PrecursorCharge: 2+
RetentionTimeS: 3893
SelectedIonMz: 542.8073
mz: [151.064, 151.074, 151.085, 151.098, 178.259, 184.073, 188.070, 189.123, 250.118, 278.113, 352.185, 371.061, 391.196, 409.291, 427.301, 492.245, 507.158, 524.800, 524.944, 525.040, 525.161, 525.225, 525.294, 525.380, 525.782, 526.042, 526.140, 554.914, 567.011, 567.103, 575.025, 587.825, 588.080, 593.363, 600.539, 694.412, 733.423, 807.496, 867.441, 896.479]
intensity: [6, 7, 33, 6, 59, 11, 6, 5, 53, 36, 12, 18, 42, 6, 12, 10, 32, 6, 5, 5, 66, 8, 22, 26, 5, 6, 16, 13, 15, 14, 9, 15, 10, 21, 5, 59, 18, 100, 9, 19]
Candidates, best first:
- NYLTKIYGL	0.99
Modified residues: none | Precursor mass error: +3.3 ppm | Residues whose order the peaks leave open: N1-Y2, K5-I6, G8-L9
Fragment matches: 189.12 is y2 | 352.19 is y3 | 593.36 is y5 | 694.41 is y6 | 807.50 is y7 | 278.11 is b2 | 391.20 is b3 | 492.25 is b4 | 733.42 is b6 | 896.48 is b7 | 250.12 is a2

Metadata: Sample: Homo sapiens. No digest: the peptides were measured without adding a protease. How were the spectra acquired? On Orbitrap Fusion Lumos, using CID.